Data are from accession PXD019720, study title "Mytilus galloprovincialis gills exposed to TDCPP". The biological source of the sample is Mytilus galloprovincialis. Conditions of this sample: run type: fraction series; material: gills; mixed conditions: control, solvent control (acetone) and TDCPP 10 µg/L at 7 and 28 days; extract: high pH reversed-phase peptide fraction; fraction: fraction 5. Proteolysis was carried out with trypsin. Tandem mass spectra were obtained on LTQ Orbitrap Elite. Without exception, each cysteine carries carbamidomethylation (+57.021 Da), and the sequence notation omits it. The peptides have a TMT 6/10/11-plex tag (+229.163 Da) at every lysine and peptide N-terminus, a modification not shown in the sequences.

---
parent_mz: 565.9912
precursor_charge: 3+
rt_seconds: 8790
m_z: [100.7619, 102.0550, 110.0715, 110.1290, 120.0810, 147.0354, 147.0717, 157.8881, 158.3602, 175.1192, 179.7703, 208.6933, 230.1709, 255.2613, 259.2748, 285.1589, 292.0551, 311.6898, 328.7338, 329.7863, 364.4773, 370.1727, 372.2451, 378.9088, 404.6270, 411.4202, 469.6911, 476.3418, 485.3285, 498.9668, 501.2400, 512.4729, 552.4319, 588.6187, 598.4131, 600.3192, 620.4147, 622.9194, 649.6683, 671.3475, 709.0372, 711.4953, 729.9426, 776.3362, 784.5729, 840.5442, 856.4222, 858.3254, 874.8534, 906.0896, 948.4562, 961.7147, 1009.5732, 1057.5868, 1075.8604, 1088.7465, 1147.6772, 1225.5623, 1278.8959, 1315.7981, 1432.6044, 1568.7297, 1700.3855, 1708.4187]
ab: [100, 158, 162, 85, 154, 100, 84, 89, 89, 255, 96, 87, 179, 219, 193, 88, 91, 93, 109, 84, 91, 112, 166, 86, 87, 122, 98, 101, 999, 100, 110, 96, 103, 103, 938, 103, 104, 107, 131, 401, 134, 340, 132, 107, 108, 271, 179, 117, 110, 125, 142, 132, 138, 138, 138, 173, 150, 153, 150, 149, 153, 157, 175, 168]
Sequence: AALILENAGINPDR
ID confidence: 0.99
Formula: C71[13C]4H127N20[15N]O23
Bond coverage: 8 of 13
Protein's organism: Mytilus galloprovincialis
Observed mass: 1694.952 Da
Annotation: 175.12 = y1, 501.24 = y4, 671.35 = y6, 856.42 = y8, 372.25 = b2, 485.33 = b3, 598.41 = b4, 711.50 = b5, 840.54 = b6, 370.17 = y3-NH3, 102.06 = immonium E, 230.17 = intact tag